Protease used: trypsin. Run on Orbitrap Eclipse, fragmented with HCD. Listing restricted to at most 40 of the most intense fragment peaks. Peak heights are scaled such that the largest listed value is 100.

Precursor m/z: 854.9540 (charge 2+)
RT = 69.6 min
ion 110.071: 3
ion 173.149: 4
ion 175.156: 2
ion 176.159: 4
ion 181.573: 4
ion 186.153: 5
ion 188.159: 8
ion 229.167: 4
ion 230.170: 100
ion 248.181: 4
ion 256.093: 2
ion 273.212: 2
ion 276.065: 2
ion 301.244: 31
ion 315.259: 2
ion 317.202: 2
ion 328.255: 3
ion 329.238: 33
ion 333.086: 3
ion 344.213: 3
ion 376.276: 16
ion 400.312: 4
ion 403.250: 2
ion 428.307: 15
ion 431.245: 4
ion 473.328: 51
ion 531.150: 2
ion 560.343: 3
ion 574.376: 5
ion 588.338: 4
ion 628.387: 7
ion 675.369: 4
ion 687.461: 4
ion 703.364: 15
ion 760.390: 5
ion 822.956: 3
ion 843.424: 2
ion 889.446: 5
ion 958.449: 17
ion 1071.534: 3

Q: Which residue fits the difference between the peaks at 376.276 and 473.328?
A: The difference is 97.052, which corresponds to proline (P), residue mass 97.053.

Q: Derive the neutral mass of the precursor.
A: 1707.893 Da, calculated as (m/z − 1.00728) × 2.

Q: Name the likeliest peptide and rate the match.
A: (tmt)-VVC(cam)DGM(ox)DLTPK(tmt) [99%]

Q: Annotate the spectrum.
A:
| m/z | ion |
|---|---|
| 376.276 | y1 +K(tmt) |
| 473.328 | y2 +P |
| 574.376 | y3 +T |
| 687.461 | y4 +L |
| 329.238 | b1 +(tmt)-V |
| 428.307 | b2 +V |
| 588.338 | b3 +C(cam) |
| 703.364 | b4 +D |
| 760.390 | b5 +G |
| 843.424 | b6-CH4SO |
| 958.449 | b7-CH4SO |
| 1071.534 | b8-CH4SO |
| 301.244 | a1 |
| 400.312 | a2 |
| 560.343 | a3 |
| 675.369 | a4 |
| 822.956 | prec-CH4SO^2+ |
| 276.065 | C(cam)D internal |
| 333.086 | C(cam)DG internal |
| 230.170 | cleaved tag |